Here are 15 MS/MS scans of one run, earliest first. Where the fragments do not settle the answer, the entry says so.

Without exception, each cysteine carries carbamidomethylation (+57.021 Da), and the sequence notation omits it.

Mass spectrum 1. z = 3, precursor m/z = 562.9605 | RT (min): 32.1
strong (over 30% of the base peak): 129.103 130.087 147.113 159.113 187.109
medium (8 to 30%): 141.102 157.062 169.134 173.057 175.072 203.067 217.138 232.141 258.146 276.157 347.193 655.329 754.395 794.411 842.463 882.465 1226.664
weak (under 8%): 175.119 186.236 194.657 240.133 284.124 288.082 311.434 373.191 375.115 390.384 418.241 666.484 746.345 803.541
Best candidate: VSDGDSKRPPSTLAEK
Assignment confidence: strong
Calculated mass: 1685.8584 Da
Intensity explained: 75%
Bond coverage: 6 of 15
Explained peaks: {"y1 +K": 147.113, "y2 +E": 276.157, "y3 +A": 347.193, "y8": 842.463, "y15++": 794.411, "b2 +VS": 187.109, "y1-H2O": 129.103, "y1-NH3": 130.087, "y2-H2O": 258.146, "b3-H2O": 284.124, "a2": 159.113, "int. DG": 173.057, "int. SD-CO": 175.072, "int. SD": 203.067, "int. DGD": 288.082, "int. SDGD": 375.115}

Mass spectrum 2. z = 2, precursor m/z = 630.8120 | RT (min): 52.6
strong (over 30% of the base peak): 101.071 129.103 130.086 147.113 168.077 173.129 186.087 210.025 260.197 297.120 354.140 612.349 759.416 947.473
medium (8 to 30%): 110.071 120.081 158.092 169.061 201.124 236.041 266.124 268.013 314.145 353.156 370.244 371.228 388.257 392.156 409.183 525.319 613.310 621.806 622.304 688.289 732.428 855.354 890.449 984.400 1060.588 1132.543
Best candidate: QGQGMFSHQLK
Assignment confidence: very strong
Calculated mass: 1259.6081 Da
Intensity explained: 79%
Bond coverage: 10 of 10
Explained peaks: {"y1 +K": 147.113, "y2 +L": 260.197, "y3 +Q": 388.257, "y4 +H": 525.319, "y5 +S": 612.349, "y6 +F": 759.416, "y7 +M": 890.449, "y8 +G": 947.473, "y10 +GQ": 1132.543, "b2 +QG": 186.087, "b3 +Q": 314.145, "y1-H2O": 129.103, "y1-NH3": 130.086, "y3-H2O": 370.244, "y3-NH3": 371.228, "b2-H2O": 168.077, "b2-NH3": 169.061, "b3-NH3": 297.120, "b4-H2O": 353.156, "b4-NH3": 354.140, "b8-H2O": 855.354, "b9-NH3": 984.400, "a1": 101.071, "a2": 158.092, "parent-H2O++": 621.806, "parent-NH3++": 622.304, "int. HQ": 266.124, "immonium H": 110.071, "immonium F": 120.081}

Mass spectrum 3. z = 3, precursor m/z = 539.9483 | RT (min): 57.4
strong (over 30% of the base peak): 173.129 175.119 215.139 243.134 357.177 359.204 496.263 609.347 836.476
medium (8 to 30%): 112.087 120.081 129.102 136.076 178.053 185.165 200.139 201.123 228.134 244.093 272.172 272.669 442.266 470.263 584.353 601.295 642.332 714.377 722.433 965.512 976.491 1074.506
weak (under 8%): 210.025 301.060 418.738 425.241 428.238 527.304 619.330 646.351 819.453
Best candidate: SIERDISSADVNRR
Assignment confidence: strong
Calculated mass: 1616.8230 Da
Intensity explained: 21%
Bond coverage: 5 of 13
Explained peaks: {"y1 +R": 175.119, "y4++ +VNR": 272.669, "b2 +SI": 201.123, "b5 +ERD": 601.295, "b6 +I": 714.377, "b10": 1074.506, "y3-NH3": 428.238, "y4-NH3": 527.304, "y5-NH3": 642.332, "a2": 173.129, "immonium R-NH3": 112.087}

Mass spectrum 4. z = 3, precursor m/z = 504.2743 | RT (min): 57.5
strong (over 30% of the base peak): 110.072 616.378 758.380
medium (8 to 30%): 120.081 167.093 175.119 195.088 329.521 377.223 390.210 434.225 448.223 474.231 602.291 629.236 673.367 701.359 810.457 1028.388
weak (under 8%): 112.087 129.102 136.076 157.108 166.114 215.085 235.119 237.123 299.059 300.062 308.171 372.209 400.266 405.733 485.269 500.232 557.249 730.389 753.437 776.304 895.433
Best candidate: RSTEAGVGHLLTNR
Assignment confidence: very strong
Calculated mass: 1509.8012 Da
Intensity explained: 74%
Bond coverage: 7 of 13
Explained peaks: {"y1 +R": 175.119, "y3 +TN": 390.210, "y5 +LL": 616.378, "y6 +H": 753.437, "y6++": 377.223, "y7 +G": 810.457, "y7++": 405.733, "b4": 474.231, "b6 +AG": 602.291, "b7 +V": 701.359, "b8 +G": 758.380, "b9 +H": 895.433, "b9++": 448.223, "y1-H2O": 157.108, "a7": 673.367, "a8": 730.389, "int. GH-CO": 167.093, "int. GH": 195.088, "int. GHL": 308.171, "immonium H": 110.072, "immonium R-NH3": 112.087}

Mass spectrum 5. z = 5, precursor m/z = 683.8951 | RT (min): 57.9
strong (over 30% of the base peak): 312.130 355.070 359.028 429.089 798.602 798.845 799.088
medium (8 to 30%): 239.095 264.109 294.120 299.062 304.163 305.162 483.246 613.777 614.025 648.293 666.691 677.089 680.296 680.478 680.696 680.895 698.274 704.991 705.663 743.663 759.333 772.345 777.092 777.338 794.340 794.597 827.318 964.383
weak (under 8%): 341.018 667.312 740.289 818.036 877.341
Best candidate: SHSAAEDEHHSDSASSASQEERDAASFREER
Assignment confidence: strong
Calculated mass: 3414.4329 Da
Intensity explained: 25%
Bond coverage: 8 of 30
Explained peaks: {"y2 +ER": 304.163, "y8++": 483.246, "y19+++": 704.991, "y21+++ +SD": 772.345, "y22+++ +H": 818.036, "b3 +SHS": 312.130, "b7": 698.274, "b8 +E": 827.318, "b9 +H": 964.383, "b3-H2O": 294.120, "parent-H2O^5": 680.296}

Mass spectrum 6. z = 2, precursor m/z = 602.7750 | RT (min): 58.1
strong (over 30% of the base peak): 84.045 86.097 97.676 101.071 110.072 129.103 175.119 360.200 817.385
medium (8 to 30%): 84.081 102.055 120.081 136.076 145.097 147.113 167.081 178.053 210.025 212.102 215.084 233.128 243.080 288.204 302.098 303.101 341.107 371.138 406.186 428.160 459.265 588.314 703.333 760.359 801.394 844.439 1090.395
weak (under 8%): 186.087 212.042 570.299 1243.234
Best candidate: QMQGGDEVGQR
Assignment confidence: very strong
Calculated mass: 1203.5302 Da
Intensity explained: 45%
Bond coverage: 7 of 10
Explained peaks: {"y1 +R": 175.119, "y3 +GQ": 360.200, "y4 +V": 459.265, "y5 +E": 588.314, "y6 +D": 703.333, "y7 +G": 760.359, "y8 +G": 817.385, "y5-H2O": 570.299, "b2-NH3": 243.080, "b3-NH3": 371.138, "b4-NH3": 428.160, "a1": 101.071, "int. GDE": 302.098, "immonium E-H2O": 84.045, "immonium E": 102.055}

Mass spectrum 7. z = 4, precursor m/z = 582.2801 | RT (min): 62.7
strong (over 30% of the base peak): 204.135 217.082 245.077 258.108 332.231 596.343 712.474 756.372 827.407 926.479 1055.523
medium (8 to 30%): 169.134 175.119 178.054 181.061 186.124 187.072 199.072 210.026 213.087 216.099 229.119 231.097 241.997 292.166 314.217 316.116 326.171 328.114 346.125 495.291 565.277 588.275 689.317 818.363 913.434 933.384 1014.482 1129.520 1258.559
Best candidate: AADETNTTRDPVEVACTYKGK
Assignment confidence: strong
Calculated mass: 2325.0907 Da
Intensity explained: 71%
Bond coverage: 9 of 20
Explained peaks: {"y2 +GK": 204.135, "y3 +K": 332.231, "y4 +Y": 495.291, "y5 +T": 596.343, "y6 +C": 756.372, "y7 +A": 827.407, "y8 +V": 926.479, "y9 +E": 1055.523, "b3 +AAD": 258.108, "y2-H2O": 186.124, "y3-H2O": 314.217, "int. AD": 187.072, "int. DP": 213.087, "int. TN": 216.099, "int. DE-CO": 217.082, "int. VE": 229.119, "int. ET": 231.097, "int. DE": 245.077, "int. YK": 292.166, "int. ADE": 316.116, "int. PVE": 326.171, "int. DET-H2O": 328.114, "int. DET": 346.125}

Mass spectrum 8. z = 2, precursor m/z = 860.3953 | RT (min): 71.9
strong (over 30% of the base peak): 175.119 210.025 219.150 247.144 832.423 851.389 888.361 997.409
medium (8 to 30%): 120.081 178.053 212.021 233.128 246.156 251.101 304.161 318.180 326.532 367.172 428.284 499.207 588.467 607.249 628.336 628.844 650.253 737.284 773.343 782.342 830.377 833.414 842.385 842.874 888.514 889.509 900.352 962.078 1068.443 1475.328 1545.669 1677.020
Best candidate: ETQREEDWWRER
Assignment confidence: strong
Calculated mass: 1718.7761 Da
Intensity explained: 36%
Bond coverage: 4 of 11
Explained peaks: {"y1 +R": 175.119, "y2 +E": 304.161, "y5 +WWR": 832.423, "b6": 773.343, "b7 +D": 888.361, "b11": 1545.669, "y4-H2O": 628.336, "parent-H2O++": 851.389}

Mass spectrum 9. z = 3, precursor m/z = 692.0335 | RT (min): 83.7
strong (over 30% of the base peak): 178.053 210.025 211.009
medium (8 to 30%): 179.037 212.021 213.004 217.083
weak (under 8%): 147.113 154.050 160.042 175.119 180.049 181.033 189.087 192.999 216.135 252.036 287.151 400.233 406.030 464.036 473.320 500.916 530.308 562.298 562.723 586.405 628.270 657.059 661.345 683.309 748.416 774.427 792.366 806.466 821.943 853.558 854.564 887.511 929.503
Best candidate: SESKFISRHDLIMQQVR
Assignment confidence: strong
Calculated mass: 2073.0789 Da
Intensity explained: 14%
Bond coverage: 8 of 16
Explained peaks: {"y1 +R": 175.119, "y4 +QQV": 530.308, "y5 +M": 661.345, "y6 +I": 774.427, "y7 +L": 887.511, "y12++": 748.416, "y13++ +F": 821.943, "y15++ +SK": 929.503, "b2 +SE": 217.083, "a2": 189.087}

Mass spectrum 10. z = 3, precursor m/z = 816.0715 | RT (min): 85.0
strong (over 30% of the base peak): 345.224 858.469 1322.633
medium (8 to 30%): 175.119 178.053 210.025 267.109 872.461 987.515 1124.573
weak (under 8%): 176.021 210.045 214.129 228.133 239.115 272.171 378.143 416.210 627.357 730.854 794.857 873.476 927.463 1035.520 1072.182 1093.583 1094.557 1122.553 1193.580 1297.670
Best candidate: GRAGSVVSSAYSAEHEPLTSDGLR
Assignment confidence: strong
Calculated mass: 2445.1884 Da
Intensity explained: 76%
Bond coverage: 11 of 23
Explained peaks: {"y1 +R": 175.119, "y3 +GL": 345.224, "y8": 858.469, "y9 +E": 987.515, "y10 +H": 1124.573, "b2 +GR": 214.129, "b7": 627.357, "b10 +SSA": 872.461, "b11 +Y": 1035.520, "b12 +S": 1122.553, "b13 +A": 1193.580, "b14 +E": 1322.633, "a12": 1094.557, "int. EH-CO": 239.115, "int. EH": 267.109}

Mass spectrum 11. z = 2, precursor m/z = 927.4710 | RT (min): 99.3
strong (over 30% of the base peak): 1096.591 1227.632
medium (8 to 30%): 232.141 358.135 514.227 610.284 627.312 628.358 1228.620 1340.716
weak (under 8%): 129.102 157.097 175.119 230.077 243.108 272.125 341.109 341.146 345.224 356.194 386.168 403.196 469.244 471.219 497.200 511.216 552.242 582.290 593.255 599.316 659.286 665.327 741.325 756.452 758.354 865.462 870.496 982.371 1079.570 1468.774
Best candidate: GVDNQLMPENKPWLGR
Assignment confidence: very strong
Calculated mass: 1852.9254 Da
Intensity explained: 88%
Bond coverage: 12 of 15
Explained peaks: {"y1 +R": 175.119, "y2 +G": 232.141, "y3 +L": 345.224, "y5 +PW": 628.358, "y6 +K": 756.452, "y7 +N": 870.496, "y9 +PE": 1096.591, "y10 +M": 1227.632, "y11 +L": 1340.716, "y12 +Q": 1468.774, "b2 +GV": 157.097, "b3 +D": 272.125, "b4 +N": 386.168, "b5 +Q": 514.227, "b6 +L": 627.312, "b7 +M": 758.354, "y9-NH3": 1079.570, "b5-NH3": 497.200, "b6-NH3": 610.284, "b7-NH3": 741.325, "a2": 129.102, "a6": 599.316, "int. DN": 230.077, "int. NQ": 243.108, "int. PEN": 341.146, "int. NQL": 356.194, "int. DNQ": 358.135, "int. PENK": 469.244, "int. DNQL": 471.219}

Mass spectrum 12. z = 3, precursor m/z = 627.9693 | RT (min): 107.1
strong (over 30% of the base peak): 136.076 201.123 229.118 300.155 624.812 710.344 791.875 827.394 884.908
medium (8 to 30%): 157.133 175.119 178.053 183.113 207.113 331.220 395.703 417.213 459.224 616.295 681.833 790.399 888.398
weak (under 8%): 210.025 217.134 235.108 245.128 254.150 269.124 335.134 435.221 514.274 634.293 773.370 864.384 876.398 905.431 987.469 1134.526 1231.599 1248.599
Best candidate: LDAYGNPFVDMQAERR
Assignment confidence: very strong
Calculated mass: 1880.8839 Da
Intensity explained: 88%
Bond coverage: 10 of 15
Explained peaks: {"y1 +R": 175.119, "y2 +R": 331.220, "y6": 790.399, "y6++": 395.703, "y7 +D": 905.431, "y10++ +PFV": 624.812, "y11++ +N": 681.833, "y12++ +G": 710.344, "y13++ +Y": 791.875, "y14++ +A": 827.394, "y15++ +D": 884.908, "b2 +LD": 229.118, "b3 +A": 300.155, "y4-NH3": 514.274, "y6-NH3": 773.370, "y7-NH3": 888.398, "y8-NH3": 987.469, "y9-NH3": 1134.526, "y10-NH3": 1231.599, "y10-NH3++": 616.295, "y15-NH3++": 876.398, "a2": 201.123, "int. AY-CO": 207.113, "int. PF-CO": 217.134, "int. AY": 235.108, "int. PF": 245.128, "int. GNP": 269.124, "int. YGN": 335.134, "int. PFVD": 459.224, "immonium Y": 136.076}

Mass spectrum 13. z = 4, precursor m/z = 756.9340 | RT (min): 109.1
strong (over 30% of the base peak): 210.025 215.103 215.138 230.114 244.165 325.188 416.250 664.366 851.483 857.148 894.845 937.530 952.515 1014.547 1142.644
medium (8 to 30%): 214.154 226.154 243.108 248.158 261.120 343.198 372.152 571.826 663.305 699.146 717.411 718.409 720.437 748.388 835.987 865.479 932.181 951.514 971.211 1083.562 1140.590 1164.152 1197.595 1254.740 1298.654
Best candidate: ITQISTRPPTFLLQLQTKKEESQLPK
Assignment confidence: weak
Explained peaks: {"y2 +PK": 244.165, "y22+++": 857.148, "y23+++ +I": 894.845, "y24+++ +Q": 937.530, "y25+++ +T": 971.211, "b2 +IT": 215.138, "b3 +Q": 343.198, "y2-H2O": 226.154, "b3-H2O": 325.188}

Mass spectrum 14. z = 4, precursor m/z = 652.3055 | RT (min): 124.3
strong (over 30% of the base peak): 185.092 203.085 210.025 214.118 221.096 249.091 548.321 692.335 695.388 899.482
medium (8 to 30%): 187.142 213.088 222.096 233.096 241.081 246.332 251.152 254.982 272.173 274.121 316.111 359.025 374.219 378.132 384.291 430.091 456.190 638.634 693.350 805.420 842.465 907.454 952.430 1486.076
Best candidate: M(+15.99)TEMAAAAADAERDEKGFFYLPR
Assignment confidence: moderate
Next best: MTEM(+15.99)AAAAADAERDEKGFFYLPR (very weak)
Localization is not certain.
Explained peaks for the first candidate: {"y2 +PR": 272.173, "y4 +YL": 548.321, "y5 +F": 695.388, "y6 +F": 842.465, "y7 +G": 899.482, "y15++": 907.454, "b2 +M(+15.99)T": 249.091, "b3 +E": 378.132, "y13-H2O++": 805.420, "b2-CH4SO": 185.092, "a2": 221.096, "int. AAA": 214.118, "int. MAA": 274.121}

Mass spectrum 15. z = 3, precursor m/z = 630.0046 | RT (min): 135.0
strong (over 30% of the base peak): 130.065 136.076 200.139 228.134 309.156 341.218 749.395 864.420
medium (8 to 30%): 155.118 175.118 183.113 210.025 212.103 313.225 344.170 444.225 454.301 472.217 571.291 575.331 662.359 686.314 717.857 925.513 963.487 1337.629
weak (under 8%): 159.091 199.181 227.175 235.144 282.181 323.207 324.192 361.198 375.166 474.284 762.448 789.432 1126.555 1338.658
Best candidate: NLLLPPNYVDSSTLWR
Assignment confidence: very strong
Calculated mass: 1886.9890 Da
Intensity explained: 82%
Bond coverage: 12 of 15
Explained peaks: {"y1 +R": 175.118, "y2 +W": 361.198, "y3 +L": 474.284, "y4 +T": 575.331, "y5 +S": 662.359, "y6 +S": 749.395, "y7 +D": 864.420, "y8 +V": 963.487, "y9 +Y": 1126.555, "y12++ +PPN": 717.857, "b2 +NL": 228.134, "b3 +L": 341.218, "b4 +L": 454.301, "b7 +PPN": 762.448, "b8 +Y": 925.513, "y2-NH3": 344.170, "b3-H2O": 323.207, "b3-NH3": 324.192, "a2": 200.139, "a3": 313.225, "int. LL-CO": 199.181, "int. PN": 212.103, "int. LL": 227.175, "int. PPN": 309.156, "int. PNY": 375.166, "int. PPNY": 472.217, "int. PPNYV": 571.291, "int. PPNYVD": 686.314, "immonium Y": 136.076, "immonium W": 159.091}

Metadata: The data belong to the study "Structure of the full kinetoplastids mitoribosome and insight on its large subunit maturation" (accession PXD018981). Species in the dataset: Leishmania tarentolae and Trypanosoma cruzi cruzi. Digested with trypsin. Acquisition details: instrument Q Exactive, fragmentation HCD.